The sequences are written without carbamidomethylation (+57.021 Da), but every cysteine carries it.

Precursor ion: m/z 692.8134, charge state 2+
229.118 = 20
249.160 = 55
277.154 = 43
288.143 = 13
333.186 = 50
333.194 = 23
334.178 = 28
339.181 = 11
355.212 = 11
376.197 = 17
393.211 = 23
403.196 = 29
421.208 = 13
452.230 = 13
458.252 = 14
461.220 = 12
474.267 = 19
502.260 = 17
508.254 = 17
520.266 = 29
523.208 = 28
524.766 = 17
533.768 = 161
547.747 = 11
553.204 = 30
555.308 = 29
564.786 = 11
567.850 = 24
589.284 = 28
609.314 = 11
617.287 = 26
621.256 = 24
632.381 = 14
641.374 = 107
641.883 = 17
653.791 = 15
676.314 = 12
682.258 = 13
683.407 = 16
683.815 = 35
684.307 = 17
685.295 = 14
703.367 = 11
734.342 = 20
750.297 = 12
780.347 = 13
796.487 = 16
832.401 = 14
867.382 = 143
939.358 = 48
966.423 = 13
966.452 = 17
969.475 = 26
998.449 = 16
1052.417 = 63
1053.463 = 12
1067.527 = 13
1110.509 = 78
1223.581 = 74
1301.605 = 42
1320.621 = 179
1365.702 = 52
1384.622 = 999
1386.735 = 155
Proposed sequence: [Acetyl]-M[Oxidation]EPHEEQIWK (near certain, 99%)
Mods: acetylation on the N-terminus and oxidation on M1 | Elemental formula: C61H89N15O20S | Precursor error: -0.5 ppm | Share of listed intensity explained: 47% | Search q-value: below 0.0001 | Protein's organism: Saccharomyces cerevisiae | Measured neutral mass: 1383.612 Da | Residues whose order the peaks leave open: M1-E2, E6-Q7, W9-K10
Peak assignments: 333.194 -> y2 | 524.766 -> y8-H2O++ | 533.768 -> y8++ | 553.204 -> b4 | 589.284 -> y9-H2O++ | 682.258 -> b5 | 683.815 -> precursor-H2O++ | 684.307 -> precursor-NH3++ | 703.367 -> y5 | 939.358 -> b7 | 969.475 -> y7 | 1052.417 -> b8 | 1384.622 -> precursor

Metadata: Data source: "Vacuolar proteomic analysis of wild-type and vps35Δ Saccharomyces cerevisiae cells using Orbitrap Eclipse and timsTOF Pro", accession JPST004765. This sample is of Saccharomyces cerevisiae origin. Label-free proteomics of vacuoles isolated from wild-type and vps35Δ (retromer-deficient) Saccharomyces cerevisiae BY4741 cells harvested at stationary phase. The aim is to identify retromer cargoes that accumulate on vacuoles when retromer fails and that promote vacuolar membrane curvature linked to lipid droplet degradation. Sample conditions: strain: BY4741; material: isolated vacuoles; genotype: wild type; time: stationary phase. Digest: trypsin.